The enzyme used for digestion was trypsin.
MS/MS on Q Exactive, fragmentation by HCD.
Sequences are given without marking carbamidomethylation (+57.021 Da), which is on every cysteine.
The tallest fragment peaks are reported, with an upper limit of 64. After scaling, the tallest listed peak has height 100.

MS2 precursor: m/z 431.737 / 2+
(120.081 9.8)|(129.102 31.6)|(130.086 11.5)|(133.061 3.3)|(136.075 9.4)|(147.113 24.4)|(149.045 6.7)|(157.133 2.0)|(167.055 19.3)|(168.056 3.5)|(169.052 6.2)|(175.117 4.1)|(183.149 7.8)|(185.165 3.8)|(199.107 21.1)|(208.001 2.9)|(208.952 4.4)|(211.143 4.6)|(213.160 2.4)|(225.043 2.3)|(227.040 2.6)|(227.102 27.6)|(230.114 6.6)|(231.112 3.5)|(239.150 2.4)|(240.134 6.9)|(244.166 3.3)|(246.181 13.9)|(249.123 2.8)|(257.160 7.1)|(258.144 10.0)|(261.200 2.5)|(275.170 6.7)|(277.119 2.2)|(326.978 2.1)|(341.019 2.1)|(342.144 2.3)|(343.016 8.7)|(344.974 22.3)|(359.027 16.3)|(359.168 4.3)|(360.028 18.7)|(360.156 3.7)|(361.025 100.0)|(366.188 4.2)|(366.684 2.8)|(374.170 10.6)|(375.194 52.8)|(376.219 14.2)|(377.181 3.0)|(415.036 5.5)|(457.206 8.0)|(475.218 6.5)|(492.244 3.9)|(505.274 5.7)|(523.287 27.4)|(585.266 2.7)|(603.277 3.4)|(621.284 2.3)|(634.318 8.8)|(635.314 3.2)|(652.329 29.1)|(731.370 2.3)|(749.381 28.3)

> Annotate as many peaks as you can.
147.113 = y1 | 275.170 = y2 | 376.219 = y3 | 523.287 = y4 | 652.329 = y5 | 749.381 = y6 | 375.194 = y6(2+) | 211.143 = b2 | 129.102 = y1-H2O | 130.086 = y1-NH3 | 257.160 = y2-H2O | 258.144 = y2-NH3 | 505.274 = y4-H2O | 634.318 = y5-H2O | 731.370 = y6-H2O | 366.188 = y6-H2O(2+) | 366.684 = y6-NH3(2+) | 183.149 = a2 | 359.168 = internal FTQ-H2O | 374.170 = internal PEF | 377.181 = internal FTQ | 475.218 = internal PEFT | 603.277 = internal PEFTQ | 120.081 = Imm-F

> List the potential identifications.
LPEFTQK 99%

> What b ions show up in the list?
b2.

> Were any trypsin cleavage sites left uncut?
There are none.

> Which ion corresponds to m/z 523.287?
The peak at m/z 523.287 comes from y4, that is, the last 4 residues (FTQK), charge 1+.

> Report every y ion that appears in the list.
y1, y2, y3, y4, y5 and y6.